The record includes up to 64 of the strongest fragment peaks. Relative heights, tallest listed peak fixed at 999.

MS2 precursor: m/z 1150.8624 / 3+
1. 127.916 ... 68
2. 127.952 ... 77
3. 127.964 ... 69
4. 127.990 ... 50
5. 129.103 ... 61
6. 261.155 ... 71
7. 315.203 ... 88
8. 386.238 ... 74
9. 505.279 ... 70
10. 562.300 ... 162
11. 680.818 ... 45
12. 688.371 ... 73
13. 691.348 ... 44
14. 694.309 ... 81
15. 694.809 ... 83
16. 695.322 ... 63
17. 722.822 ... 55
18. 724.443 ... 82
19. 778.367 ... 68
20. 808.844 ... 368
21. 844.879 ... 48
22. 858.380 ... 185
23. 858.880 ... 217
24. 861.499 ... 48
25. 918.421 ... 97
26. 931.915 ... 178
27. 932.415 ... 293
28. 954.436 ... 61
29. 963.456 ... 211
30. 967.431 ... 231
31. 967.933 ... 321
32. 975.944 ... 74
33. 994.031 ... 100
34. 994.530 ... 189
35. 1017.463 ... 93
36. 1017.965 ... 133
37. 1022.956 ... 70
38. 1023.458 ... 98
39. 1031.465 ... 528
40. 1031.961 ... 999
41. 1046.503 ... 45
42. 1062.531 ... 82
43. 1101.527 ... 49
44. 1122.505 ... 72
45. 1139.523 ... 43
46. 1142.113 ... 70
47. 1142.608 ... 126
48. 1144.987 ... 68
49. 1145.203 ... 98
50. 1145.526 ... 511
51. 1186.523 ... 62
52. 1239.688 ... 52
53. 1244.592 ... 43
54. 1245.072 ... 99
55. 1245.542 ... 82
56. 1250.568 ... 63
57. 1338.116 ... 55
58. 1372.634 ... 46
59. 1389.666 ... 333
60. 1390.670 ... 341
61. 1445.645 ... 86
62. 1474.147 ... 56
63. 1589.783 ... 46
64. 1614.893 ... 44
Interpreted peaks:
129.10,y1-H2O
261.16,y2
505.28,y4
562.30,y5
691.35,y6
694.31,b11²⁺
694.81,b11²⁺+i
722.82,b12²⁺
778.37,y7
808.84,b14²⁺
858.38,b15²⁺
858.88,b15²⁺+i
931.92,b16²⁺
932.42,b16²⁺+i
963.46,y10
967.43,b17²⁺
967.93,b17²⁺+i
1022.96,b18-NH3²⁺
1023.46,b18-NH3²⁺+i
1031.47,b18²⁺
1031.96,b18²⁺+i
1062.53,y11
1122.51,b9
1145.20,precursor-NH3³⁺
1186.52,b21-NH3²⁺
1250.57,b10
1372.63,y14-NH3
1389.67,y14
1390.67,y14+i
Rank 1: NAEQQERHEQHGGDVFAQPETVGGASEGPFNK
Probability: 99%
PTMs: none; Chemical formula: C145H216N46O53; Monoisotopic mass: 3449.5621 Da; Error: +1.0 ppm; Matched intensity: 65%; Cleavages seen: 16 of 31; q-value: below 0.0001; Species: Akkermansia muciniphila; Measured neutral mass: 3449.565 Da; Order not shown by the fragments: N1-E9, G13-D14, P19-T21, G23-A25, P29-F30, N31-K32

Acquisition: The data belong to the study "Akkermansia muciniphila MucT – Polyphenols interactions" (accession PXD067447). The sample analysed here came from Akkermansia muciniphila ATCC BAA-835. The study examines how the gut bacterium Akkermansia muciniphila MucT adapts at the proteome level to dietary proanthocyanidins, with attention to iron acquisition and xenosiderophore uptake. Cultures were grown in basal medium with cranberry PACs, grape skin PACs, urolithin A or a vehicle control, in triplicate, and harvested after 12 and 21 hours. Recorded for this sample: strain: MucT (ATCC BAA-835); material: cells; medium: basal medium; treatment: vehicle control; time: 12 h. The peptides result from digestion with trypsin. Mass spectrometer Orbitrap Exploris 480, fragmentation HCD.